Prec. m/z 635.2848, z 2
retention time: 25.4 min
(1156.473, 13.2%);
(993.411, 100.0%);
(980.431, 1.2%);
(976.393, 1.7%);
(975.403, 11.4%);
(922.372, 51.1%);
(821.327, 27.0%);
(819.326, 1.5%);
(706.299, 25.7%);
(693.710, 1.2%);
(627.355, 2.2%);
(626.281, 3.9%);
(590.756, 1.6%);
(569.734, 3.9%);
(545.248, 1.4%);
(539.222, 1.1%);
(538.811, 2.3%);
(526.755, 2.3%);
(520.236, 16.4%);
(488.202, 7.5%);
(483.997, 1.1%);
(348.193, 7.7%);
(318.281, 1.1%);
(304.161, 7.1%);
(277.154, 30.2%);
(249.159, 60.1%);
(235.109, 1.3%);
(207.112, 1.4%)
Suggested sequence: LYATDADSEER, very high, 99%
Mods: none
Chemical formula: C52H80N14O23
Error: +2.3 ppm
Share of listed intensity explained: 96%
Source protein: Protocadherin-20 (PCDH20, Q8N6Y1)
Neutral mass: 1268.555 Da
Residues whose order the peaks leave open: A6-D7, S8-E9, E10-R11
Peaks accounted for:
  304.161 y2
  520.236 y4
  706.299 y6
  821.327 y7
  922.372 y8
  993.411 y9
  1156.473 y10
  277.154 b2
  348.193 b3
  975.403 y9-H2O
  976.393 y9-NH3
  488.202 y9-H2O(2+)
  569.734 y10-H2O(2+)
  249.159 a2
  626.281 prec-H2O(2+)
  207.112 int YA-CO
  235.109 int YA

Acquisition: The sample was taken from Homo sapiens. Sample details: material: exosomes (extracellular vesicles) from AML blasts; clinical group: acute myeloid leukemia; method: LC-MS/MS, Q Exactive. The proteins were cleaved with trypsin. Precursors were fragmented using HCD.